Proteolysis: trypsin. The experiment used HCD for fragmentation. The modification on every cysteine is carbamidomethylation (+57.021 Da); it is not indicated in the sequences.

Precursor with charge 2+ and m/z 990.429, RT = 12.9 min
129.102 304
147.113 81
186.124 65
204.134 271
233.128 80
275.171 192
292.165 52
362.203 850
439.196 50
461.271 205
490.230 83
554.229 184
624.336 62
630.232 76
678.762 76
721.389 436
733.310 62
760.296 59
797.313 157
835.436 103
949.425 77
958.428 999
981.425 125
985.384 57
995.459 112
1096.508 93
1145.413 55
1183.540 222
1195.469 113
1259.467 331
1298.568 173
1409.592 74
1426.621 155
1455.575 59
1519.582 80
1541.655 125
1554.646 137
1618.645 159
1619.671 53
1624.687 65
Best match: KYM[Oxidation]DQDSTCNPYVSAGK
ID confidence: very high
Alternatives: none found
Modifications: oxidation on M3; Theoretical neutral mass: 1978.8401 Da; Bonds covered: 15 of 16; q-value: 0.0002; Precursor neutral mass: 1978.843 Da; Residues whose order the peaks leave open: K1-Y2
Ion assignments:
- y1, 147.113
- y2, 204.134
- y3, 275.171
- y4, 362.203
- y5, 461.271
- y6, 624.336
- y7, 721.389
- y8, 835.436
- y9, 995.459
- y10, 1096.508
- y11, 1183.540
- y12, 1298.568
- y13, 1426.621
- y14, 1541.655
- b2, 292.165
- b3, 439.196
- b4, 554.229
- b6, 797.313
- b8, 985.384
- b9, 1145.413
- b10, 1259.467
- b10²⁺, 630.232
- b11²⁺, 678.762
- b12, 1519.582
- b12²⁺, 760.296
- b13, 1618.645
- y1-H2O, 129.102
- y2-H2O, 186.124
- y13-NH3, 1409.592
- y15-CH4SO, 1624.687
- b4-CH4SO, 490.230
- b6-CH4SO, 733.310
- b10-CH4SO, 1195.469
- b12-CH4SO, 1455.575
- b13-CH4SO, 1554.646
- precursor-CH4SO²⁺, 958.428
- precursor-H2O²⁺, 981.425